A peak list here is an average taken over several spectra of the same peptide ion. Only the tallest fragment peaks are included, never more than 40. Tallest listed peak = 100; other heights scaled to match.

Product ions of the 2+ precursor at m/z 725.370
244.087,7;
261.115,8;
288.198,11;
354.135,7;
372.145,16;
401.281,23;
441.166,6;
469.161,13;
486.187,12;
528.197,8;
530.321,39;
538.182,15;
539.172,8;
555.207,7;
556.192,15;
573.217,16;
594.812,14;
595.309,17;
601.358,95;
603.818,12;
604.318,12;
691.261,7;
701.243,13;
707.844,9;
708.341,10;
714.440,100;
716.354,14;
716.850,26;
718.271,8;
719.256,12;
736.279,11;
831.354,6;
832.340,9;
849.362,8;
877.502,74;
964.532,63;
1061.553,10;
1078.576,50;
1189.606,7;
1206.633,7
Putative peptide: GGEQNSYLAELLR, 99%
Modifications: none | Elemental formula: C62H100N18O22 | Monoisotopic mass: 1448.7260 Da | Intensity explained: 90%
Assigned peaks: 244.09 b3, 288.20 y2, 354.14 b4-H2O, 372.15 b4, 401.28 y3, 469.16 b5-NH3, 486.19 b5, 530.32 y4, 555.21 b6-H2O, 556.19 b6-NH3, 573.22 b6, 594.81 y10-H2O++, 595.31 y10-NH3++, 601.36 y5, 603.82 y10++, 604.32 y10++ iso1, 714.44 y6, 716.35 precursor-H2O++, 716.85 precursor-NH3++, 718.27 b7-H2O, 719.26 b7-NH3, 736.28 b7, 831.35 b8-H2O, 832.34 b8-NH3, 849.36 b8, 877.50 y7, 964.53 y8, 1061.55 y9-NH3, 1078.58 y9, 1189.61 y10-NH3, 1206.63 y10

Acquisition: Organism of origin: Zea mays. Spectra were acquired by CID fragmentation.